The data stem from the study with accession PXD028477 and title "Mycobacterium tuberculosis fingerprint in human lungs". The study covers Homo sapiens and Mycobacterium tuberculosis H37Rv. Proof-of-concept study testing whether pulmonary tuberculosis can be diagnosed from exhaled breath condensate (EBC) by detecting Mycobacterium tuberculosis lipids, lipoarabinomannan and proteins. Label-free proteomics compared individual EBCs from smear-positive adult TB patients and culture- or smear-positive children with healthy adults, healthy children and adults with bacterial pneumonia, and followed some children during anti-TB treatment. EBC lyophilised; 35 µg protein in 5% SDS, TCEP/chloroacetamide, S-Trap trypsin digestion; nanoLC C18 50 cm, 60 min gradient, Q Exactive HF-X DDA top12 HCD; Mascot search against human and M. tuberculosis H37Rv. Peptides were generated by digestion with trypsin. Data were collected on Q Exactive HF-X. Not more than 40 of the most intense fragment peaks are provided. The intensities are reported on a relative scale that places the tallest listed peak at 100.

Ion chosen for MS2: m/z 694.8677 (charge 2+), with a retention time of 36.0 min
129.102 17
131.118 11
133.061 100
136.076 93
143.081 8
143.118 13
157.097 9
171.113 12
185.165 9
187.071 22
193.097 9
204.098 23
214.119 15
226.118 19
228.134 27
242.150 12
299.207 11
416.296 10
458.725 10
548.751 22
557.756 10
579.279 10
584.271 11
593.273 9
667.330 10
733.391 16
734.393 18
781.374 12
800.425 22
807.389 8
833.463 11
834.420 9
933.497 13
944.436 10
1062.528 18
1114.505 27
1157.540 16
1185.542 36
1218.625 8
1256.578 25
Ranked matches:
#1 VAGVEVDDIAATTK: probable
Precursor error: +1.0 ppm
Share of listed intensity explained: 16%
Residues the ladder does not order: V1-A2, D7-K14
Fragment annotation:
- 834.420: y8+
- 933.497: y9+
- 1062.528: y10+
- 1218.625: y12+
- 171.113: b2+
- 228.134: b3+
- 129.102: y1-H2O+
- 143.118: a2+